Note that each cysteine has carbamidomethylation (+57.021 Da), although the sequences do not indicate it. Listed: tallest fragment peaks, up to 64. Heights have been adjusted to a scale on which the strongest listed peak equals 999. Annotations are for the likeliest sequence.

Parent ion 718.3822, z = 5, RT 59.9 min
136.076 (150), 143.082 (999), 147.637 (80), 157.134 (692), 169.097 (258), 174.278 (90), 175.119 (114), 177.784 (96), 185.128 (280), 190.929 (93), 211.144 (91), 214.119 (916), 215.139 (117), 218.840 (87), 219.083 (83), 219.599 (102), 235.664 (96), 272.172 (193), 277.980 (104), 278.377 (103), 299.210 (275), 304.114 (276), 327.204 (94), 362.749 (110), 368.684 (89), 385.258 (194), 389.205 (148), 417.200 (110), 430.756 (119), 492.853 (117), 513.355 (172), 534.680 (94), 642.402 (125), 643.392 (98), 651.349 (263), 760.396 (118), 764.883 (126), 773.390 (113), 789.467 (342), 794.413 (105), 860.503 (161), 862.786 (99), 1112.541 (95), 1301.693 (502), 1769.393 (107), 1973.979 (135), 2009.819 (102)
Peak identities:
175.119	y1 +R
272.172	y2 +P
385.258	y3 +L
513.355	y4 +K
642.402	y5 +E
789.467	y6 +F
860.503	y7 +A
430.756	y7++
1301.693	y11
651.349	y11++
760.396	y13++ +FA
143.082	b2 +AA
214.119	b3 +A
327.204	b4 +I
299.210	a4
157.134	int. AI-CO
169.097	int. AP
185.128	int. AI
211.144	int. LP
215.139	int. IT
304.114	int. TSD
417.200	int. ITSD
Candidates, best first:
1. AAAITSDLLESLGRDGHFTLFAPTNEAFEKLPR [0.90]
Calculated monoisotopic mass: 3586.8420 Da | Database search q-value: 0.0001 | Taxon: Mus musculus | Neutral mass: 3586.875 Da | Order not fixed by the main ion series: T5-L20, F21-A22, P23-E26

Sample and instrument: Sample organism: Mus musculus. Protein digestion was performed with trypsin. Instrument: Q Exactive; fragmentation: HCD.